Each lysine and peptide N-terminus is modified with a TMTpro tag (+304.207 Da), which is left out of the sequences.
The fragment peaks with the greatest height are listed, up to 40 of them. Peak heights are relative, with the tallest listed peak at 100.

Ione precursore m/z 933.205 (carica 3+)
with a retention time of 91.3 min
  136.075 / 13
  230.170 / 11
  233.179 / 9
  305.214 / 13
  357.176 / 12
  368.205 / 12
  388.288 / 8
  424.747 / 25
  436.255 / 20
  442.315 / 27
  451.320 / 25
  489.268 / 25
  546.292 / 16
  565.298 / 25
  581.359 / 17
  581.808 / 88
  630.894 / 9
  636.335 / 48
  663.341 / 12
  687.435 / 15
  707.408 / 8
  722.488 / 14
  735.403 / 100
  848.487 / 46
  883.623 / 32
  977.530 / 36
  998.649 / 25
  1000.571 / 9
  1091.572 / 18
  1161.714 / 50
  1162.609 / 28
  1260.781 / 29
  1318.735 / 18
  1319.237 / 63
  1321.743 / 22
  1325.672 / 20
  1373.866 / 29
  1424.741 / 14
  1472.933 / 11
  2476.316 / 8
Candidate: MEAVLENAYVLVYDKK
Estimated confidence: near certain
Next best: none close
Elemental formula: C110[13C]21H212N22[15N]6O35S
Intensity explained: 66%
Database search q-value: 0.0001
Taxon: Bdellovibrio bacteriovorus
Marked peaks: 136.075 = immonium Y, 305.214 = tag ion, 357.176 = internal-LEN, 436.255 = b1, 442.315 = y2++, 451.320 = y1, 565.298 = b2, 581.359 = y4++, 630.894 = y5++, 636.335 = b3, 687.435 = y6++, 707.408 = a4, 735.403 = b4, 848.487 = b5, 883.623 = y2, 977.530 = b6, 998.649 = y3, 1091.572 = b7, 1161.714 = y4, 1162.609 = b8, 1260.781 = y5, 1325.672 = b9, 1373.866 = y6, 1424.741 = b10, 1472.933 = y7

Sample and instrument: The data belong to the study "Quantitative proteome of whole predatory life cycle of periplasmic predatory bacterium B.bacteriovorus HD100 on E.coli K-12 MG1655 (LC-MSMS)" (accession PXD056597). Sampled organism(s): Bdellovibrio bacteriovorus HD100. Experimental condition: strain: HD100 and K-12 MG1655; material: cell pellet; genotype: wild type; medium: Ca/HEPES buffer. Peptides were produced with trypsin as the protease. MS/MS acquired on Orbitrap Fusion Lumos.